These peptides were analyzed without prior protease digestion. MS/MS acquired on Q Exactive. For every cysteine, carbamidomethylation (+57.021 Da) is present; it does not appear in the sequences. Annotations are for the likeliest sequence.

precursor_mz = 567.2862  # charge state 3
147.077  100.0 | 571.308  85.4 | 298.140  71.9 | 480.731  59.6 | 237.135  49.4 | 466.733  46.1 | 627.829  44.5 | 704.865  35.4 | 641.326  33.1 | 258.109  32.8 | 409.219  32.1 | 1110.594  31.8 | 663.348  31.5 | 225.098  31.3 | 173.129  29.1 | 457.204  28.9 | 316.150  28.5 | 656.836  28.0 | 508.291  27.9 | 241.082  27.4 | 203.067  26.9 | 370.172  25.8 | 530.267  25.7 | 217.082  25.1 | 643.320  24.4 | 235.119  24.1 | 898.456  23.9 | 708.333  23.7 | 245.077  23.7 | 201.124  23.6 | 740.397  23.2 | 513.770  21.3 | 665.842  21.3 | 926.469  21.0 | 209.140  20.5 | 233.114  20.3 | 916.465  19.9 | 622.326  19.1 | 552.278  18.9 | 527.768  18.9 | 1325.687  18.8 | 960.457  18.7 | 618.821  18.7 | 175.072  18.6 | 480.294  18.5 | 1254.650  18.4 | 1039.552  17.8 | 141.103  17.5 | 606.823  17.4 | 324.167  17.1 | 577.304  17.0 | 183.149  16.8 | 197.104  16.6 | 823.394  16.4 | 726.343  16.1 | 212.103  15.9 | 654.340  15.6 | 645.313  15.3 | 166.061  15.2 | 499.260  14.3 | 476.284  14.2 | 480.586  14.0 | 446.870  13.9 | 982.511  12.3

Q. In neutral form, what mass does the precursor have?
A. 1698.837 Da, calculated as (m/z − 1.00728) × 3.

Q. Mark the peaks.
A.
m/z 233.114: y2+ +VD
m/z 370.172: y3+ +H
m/z 457.204: y4+ +S
m/z 641.326: y6+ +AL
m/z 740.397: y7+ +V
m/z 643.320: y12++
m/z 203.067: b2+ +DS
m/z 316.150: b3+ +L
m/z 552.278: b5+ +VH
m/z 726.343: b7+ +SS
m/z 823.394: b8+ +P
m/z 960.457: b9+ +H
m/z 480.731: b9++
m/z 530.267: b10++ +V
m/z 622.326: b12++ +AL
m/z 665.842: b13++ +S
m/z 298.140: b3-H2O+
m/z 708.333: b7-H2O+
m/z 656.836: b13-H2O++
m/z 175.072: a2+
m/z 324.167: int. VHS
m/z 409.219: int. ALSH

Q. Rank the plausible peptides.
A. DSLVHSSPHVALSHVD
ID confidence: 0.99

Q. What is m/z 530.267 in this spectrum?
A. m/z 530.267 is labelled b10++, which refers to the first 10 residues (DSLVHSSPHV), charge 2+.

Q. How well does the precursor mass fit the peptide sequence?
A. Error +2.5 ppm vs. calculated m/z 567.2848.

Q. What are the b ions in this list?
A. b2, b3, b5, b7, b8, b9, b10, b12 and b13.